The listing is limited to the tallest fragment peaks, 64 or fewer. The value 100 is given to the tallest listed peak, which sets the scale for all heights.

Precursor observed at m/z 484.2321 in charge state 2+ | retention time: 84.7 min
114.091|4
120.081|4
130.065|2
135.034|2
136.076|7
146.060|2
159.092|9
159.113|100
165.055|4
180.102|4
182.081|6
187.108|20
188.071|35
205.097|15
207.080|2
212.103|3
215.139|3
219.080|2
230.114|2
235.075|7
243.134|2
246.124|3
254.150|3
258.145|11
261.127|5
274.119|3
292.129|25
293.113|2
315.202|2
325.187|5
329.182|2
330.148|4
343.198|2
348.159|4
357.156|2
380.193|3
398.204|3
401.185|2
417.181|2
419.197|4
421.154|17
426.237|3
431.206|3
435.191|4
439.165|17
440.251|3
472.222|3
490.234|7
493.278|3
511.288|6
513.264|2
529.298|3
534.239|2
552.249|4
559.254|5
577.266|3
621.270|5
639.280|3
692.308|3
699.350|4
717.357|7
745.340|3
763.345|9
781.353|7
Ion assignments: y1 (205.097), y2 (292.129), y3 (439.165), y4 (552.249), y5 (639.280), y7 (781.353), b2 (187.108), b3 (258.145), b4 (329.182), b6 (529.298), y2-18 (274.119), y3-18 (421.154), y4-18 (534.239), y5-18 (621.270), y6-18 (692.308), y7-64 (717.357), y7-18 (763.345), b5-18 (398.204), b6-18 (511.288), a2 (159.113), internal-M[+15.9949]S-28 (207.080), internal-AAS-18 (212.103), internal-AAS (230.114), internal-M[+15.9949]S (235.075), internal-LM[+15.9949] (261.127), internal-SLM[+15.9949]-18 (330.148), internal-AASL (343.198), internal-SLM[+15.9949] (348.159), internal-ASLM[+15.9949] (419.197), internal-SLM[+15.9949]S (435.191), Imm-W (159.092)
Rank 1: SVAASLM[+15.9949]SW - high, 99%
PTMs: oxidation on M7 | Theoretical neutral mass: 966.4481 Da | Error: +1.6 ppm | Cleavages seen: 7 of 8 | Protein: Interferon alpha-inducible protein 6 (IFI6, P09912) | Measured neutral mass: 966.450 Da | Residues whose order the peaks leave open: S1-V2

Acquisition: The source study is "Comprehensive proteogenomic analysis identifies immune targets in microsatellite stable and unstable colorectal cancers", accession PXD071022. Sample source (organism): Homo sapiens. Sample conditions: material: primary tumor tissue (large intestine); clinical group: colorectal adenocarcinoma; extract: HLA class I peptides (W6/32 immunoprecipitation). Prep note: protease digestion skipped. Which instrument? Orbitrap Ascend.